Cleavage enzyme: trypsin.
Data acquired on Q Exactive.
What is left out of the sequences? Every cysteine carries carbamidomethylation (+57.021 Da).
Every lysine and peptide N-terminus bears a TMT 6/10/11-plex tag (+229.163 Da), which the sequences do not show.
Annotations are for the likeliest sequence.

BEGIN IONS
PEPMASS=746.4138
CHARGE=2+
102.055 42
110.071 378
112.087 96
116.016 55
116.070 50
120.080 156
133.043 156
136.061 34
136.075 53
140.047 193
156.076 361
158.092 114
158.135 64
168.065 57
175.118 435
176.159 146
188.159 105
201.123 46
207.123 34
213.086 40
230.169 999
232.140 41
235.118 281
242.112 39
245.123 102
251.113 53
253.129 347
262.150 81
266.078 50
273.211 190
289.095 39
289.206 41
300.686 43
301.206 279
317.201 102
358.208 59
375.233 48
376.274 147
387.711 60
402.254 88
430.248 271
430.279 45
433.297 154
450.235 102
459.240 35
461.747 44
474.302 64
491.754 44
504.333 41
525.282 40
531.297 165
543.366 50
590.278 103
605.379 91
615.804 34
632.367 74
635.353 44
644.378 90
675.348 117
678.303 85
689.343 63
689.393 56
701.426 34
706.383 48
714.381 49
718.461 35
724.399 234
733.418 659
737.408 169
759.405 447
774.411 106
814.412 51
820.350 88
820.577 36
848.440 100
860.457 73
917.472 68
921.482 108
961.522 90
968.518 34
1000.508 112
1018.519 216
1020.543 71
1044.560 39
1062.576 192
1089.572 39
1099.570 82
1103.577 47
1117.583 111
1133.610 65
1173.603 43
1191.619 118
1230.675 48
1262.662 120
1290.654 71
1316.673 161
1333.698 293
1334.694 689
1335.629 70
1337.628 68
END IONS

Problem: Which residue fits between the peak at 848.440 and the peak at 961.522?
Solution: Observed 113.082, residue mass 113.084, matched to leucine or isoleucine (L/I).

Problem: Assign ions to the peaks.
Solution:
175.118	y1 +R
262.150	y2 +S
375.233	y3 +I
474.302	y4 +V
632.367	y6 +GT
733.418	y7 +T
848.440	y8 +D
961.522	y9 +L
1062.576	y10 +T
1191.619	y11 +E
301.206	b1 +A
430.248	b2 +E
531.297	b3 +T
644.378	b4 +L
759.405	b5 +D
860.457	b6 +T
917.472	b7 +G
1018.519	b8 +T
1117.583	b9 +V
1230.675	b10 +I
158.092	y1-NH3
245.123	y2-NH3
358.208	y3-NH3
1044.560	y10-H2O
1173.603	y11-H2O
1000.508	b8-H2O
1099.570	b9-H2O
273.211	a1
402.254	a2
737.408	precursor-H2O++
102.055	immonium E
112.087	immonium R-NH3
230.169	cleaved tag

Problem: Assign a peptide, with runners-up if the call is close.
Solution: AETLDTGTVISR, very high, 99%

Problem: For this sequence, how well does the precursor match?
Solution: The calculated value is m/z 746.4144, and the resulting error is -0.9 ppm.